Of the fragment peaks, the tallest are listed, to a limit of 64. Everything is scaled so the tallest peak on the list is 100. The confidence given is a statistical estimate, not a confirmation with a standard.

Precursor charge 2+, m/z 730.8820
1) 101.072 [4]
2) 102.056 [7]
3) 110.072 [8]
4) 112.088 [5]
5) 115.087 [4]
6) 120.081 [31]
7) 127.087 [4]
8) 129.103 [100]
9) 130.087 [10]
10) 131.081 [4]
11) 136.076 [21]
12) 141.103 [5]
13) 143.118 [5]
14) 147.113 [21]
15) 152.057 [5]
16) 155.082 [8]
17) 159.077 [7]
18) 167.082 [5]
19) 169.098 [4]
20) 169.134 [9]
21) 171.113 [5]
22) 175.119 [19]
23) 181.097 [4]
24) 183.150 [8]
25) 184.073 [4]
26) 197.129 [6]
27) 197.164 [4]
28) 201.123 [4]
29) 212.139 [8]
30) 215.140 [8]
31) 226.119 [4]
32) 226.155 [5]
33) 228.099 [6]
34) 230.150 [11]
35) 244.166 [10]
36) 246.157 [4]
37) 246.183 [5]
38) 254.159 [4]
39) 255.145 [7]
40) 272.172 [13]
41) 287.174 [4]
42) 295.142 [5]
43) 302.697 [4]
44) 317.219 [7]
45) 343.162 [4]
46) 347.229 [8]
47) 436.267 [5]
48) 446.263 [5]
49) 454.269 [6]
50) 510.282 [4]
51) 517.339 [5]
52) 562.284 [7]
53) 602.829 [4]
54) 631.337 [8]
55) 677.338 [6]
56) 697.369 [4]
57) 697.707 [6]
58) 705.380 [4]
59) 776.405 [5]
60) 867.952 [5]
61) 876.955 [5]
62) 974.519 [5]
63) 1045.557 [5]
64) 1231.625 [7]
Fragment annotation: 147.11: y1, 246.18: y2, 317.22: y3, 446.26: y4, 974.52: y10, 1045.56: y11, 1231.63: y13, 230.15: b2, 287.17: b3, 129.10: y1-H2O, 130.09: y1-NH3, 212.14: b2-H2O, 343.16: b8-NH3++, 102.06: Imm-E
ID: TKGEAGTGDVVEAVK, probability 0.99
Modified residues: none; Formula: C61H105N17O24; Error: -1.6 ppm; Intensity explained: 38%; Bond coverage: 8 of 14; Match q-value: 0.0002; Organism: Neurospora crassa

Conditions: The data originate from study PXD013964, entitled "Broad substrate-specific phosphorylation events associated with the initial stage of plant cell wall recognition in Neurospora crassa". The sample was taken from Neurospora crassa. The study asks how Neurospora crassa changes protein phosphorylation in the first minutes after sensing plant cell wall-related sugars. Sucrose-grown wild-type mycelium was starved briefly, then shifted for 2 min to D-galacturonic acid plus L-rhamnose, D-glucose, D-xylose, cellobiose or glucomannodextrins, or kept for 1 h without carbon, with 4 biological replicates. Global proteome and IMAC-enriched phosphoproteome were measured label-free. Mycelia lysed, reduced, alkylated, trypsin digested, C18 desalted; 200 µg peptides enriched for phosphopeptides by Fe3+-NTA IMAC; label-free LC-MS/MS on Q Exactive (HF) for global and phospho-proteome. Sample conditions: strain: FGSC 2489; genotype: wild type; medium: Vogel's salts, pre-grown on 2% sucrose; treatment: glucomannodextrins; dose: 2 mM; time: 2 minute; extract: IMAC phosphopeptide enrichment. The peptides result from digestion with trypsin.